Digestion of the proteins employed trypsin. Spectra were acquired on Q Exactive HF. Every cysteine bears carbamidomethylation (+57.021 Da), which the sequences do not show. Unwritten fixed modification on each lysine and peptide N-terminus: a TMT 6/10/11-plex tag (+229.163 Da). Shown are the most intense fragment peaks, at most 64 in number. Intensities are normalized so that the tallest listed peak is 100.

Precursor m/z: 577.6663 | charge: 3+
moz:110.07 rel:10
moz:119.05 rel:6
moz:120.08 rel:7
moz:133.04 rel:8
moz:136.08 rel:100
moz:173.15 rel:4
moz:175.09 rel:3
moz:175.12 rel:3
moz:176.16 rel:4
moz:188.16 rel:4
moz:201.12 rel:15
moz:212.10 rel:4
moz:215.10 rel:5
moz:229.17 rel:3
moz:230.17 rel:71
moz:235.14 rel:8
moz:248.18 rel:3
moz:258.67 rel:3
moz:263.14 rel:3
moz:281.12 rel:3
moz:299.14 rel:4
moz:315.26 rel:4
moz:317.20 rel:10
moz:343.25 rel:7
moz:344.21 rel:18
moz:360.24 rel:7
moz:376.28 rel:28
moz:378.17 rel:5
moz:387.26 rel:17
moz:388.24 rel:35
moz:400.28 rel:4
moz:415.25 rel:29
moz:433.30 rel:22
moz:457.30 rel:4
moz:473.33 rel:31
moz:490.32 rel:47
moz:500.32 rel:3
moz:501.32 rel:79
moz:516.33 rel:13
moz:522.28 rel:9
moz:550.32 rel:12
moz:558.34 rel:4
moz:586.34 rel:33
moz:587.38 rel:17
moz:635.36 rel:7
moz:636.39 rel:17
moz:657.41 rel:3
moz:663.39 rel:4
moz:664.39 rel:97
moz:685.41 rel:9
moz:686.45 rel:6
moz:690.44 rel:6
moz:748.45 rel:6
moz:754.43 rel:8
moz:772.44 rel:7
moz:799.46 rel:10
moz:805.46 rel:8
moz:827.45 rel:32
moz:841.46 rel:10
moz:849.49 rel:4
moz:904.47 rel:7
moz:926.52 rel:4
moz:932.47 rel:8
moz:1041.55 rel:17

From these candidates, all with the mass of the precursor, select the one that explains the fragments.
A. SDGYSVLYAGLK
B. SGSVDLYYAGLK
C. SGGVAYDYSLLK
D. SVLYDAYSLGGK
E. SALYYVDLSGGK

Which one? E, SALYYVDLSGGK.

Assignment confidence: 99%
Peak assignments: 376.28: y1, 433.30: y2, 490.32: y3, 690.44: y5, 805.46: y6, 317.20: b1, 388.24: b2, 501.32: b3, 664.39: b4, 827.45: b5, 926.52: b6, 1041.55: b7, 360.24: a2, 473.33: a3, 636.39: a4, 799.46: a5, 201.12: internal-LS, 215.10: internal-VD, 235.14: internal-YV-CO, 263.14: internal-YV, 378.17: internal-YVD, 136.08: immonium Y, 230.17: tag ion